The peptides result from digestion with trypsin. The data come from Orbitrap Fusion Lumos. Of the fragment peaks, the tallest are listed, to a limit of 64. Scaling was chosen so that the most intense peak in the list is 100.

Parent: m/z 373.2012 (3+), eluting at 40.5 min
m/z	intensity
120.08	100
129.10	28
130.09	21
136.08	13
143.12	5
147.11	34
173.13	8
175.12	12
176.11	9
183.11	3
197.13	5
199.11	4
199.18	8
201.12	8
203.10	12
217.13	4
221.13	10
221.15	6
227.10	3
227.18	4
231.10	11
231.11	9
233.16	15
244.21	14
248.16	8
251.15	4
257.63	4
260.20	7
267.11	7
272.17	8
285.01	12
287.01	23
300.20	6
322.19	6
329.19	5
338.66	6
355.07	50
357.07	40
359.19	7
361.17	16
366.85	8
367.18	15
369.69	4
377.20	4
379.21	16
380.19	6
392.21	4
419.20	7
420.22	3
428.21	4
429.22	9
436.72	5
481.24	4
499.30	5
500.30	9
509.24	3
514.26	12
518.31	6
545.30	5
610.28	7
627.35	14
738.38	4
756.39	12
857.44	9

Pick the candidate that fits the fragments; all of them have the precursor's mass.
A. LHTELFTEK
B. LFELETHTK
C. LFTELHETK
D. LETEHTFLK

C

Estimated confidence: firm, 99%
Peak labels:
147.11	y1
248.16	y2
377.20	y3
514.26	y4
257.63	y4 2+
627.35	y5
756.39	y6
857.44	y7
429.22	y7 2+
129.10	y1-H2O
130.09	y1-NH3
359.19	y3-H2O
738.38	y6-H2O
369.69	y6-H2O 2+
420.22	y7-H2O 2+
233.16	a2
380.19	int. ELH
481.24	int. TELH
509.24	int. ELHE
120.08	imm. F